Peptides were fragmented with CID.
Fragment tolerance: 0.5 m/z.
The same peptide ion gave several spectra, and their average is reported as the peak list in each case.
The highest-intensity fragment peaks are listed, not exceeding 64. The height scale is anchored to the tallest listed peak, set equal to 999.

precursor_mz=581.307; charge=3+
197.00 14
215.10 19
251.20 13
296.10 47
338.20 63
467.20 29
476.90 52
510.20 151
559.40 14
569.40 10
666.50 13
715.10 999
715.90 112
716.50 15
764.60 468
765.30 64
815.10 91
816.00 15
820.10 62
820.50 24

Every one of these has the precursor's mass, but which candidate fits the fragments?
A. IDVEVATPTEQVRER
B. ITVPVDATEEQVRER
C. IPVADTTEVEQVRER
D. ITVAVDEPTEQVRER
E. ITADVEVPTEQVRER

Option B: ITVPVDATEEQVRER.

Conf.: firm
Marked peaks: 715.10 = y12(2+) | 764.60 = y13(2+) | 510.20 = b5 | 815.10 = y14(2+) | 476.90 = y12(3+) | 296.10 = b3-18 | 215.10 = b2